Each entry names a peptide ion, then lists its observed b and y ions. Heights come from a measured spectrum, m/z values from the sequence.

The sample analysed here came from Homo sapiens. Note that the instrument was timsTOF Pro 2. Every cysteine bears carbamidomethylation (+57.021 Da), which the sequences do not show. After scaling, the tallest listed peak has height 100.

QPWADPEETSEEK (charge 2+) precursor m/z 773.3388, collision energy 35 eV
492.2300	73	y4+
593.2777	78	y5+
722.3203	73	y6+
824.3574	31	b7+
851.3629	100	y7+
948.4156	18	y8+
1063.4426	100	y9+
1134.4797	14	y10+
1270.5222	34	b11+

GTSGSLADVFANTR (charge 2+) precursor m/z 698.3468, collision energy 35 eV
276.1666	18	y2+
390.1619	22	b5+
390.2096	21	y3+
461.2467	33	y4+
503.2460	28	b6+
574.2831	19	b7+
608.3151	41	y5+
689.3101	19	b8+
707.3835	31	y6+
788.3785	4	b9+
822.4105	100	y7+
893.4476	71	y8+
935.4469	14	b10+
1006.5316	24	y9+
1093.5636	12	y10+
1150.5851	16	y11+
1221.5746	11	b13+
1237.6172	14	y12+

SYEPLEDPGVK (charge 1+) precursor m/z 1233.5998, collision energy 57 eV
400.2554	100	y4+
515.2824	53	y5+
644.3250	43	y6+
834.3516	81	b7+
854.4618	42	y8+
931.4044	22	b8+
983.5044	34	y9+
988.4258	19	b9+
1087.4943	39	b10+

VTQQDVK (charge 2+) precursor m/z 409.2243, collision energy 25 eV
246.1812	100	y2+
457.2405	47	b4+
489.2668	12	y4+
572.2675	43	b5+
617.3253	67	y5+
718.3730	50	y6+

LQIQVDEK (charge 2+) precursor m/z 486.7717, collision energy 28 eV
242.1499	22	b2+
276.1554	16	y2+
355.2340	6	b3+
391.1823	29	y3+
483.2926	10	b4+
490.2508	21	y4+
618.3093	56	y5+
731.3934	100	y6+
826.4305	12	b7+
859.4520	44	y7+